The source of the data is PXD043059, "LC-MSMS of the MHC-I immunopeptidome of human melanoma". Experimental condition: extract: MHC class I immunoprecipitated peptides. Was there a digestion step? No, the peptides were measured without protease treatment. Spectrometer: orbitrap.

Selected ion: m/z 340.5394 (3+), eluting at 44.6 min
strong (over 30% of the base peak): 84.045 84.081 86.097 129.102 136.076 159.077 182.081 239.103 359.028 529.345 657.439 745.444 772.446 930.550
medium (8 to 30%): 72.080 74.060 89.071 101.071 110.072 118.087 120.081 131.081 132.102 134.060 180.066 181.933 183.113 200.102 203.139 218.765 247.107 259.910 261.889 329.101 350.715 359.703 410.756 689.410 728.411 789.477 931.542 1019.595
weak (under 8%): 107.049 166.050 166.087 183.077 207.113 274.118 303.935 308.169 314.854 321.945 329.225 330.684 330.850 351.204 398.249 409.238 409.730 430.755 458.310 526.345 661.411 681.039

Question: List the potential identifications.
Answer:
#1 AQYKARVAL: 0.99

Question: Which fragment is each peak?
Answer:
132.102: y1
203.139: y2
458.310: y4
529.345: y5
657.439: y6
329.225: y6 2+
410.756: y7 2+
200.102: b2
359.703: b6 2+
409.238: b7 2+
931.542: y8-NH3
183.077: b2-NH3
1019.595: parent
398.249: int ARVA
72.080: imm. V
84.045: imm. Q-NH3
84.081: imm. K-NH3
86.097: imm. L/I
101.071: imm. Q
136.076: imm. Y

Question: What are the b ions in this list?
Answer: b2, b6 and b7.

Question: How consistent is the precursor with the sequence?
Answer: Compared with the calculated m/z (340.5381), the error amounts to +3.9 ppm.

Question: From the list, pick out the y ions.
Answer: y1, y2, y4, y5, y6 and y7.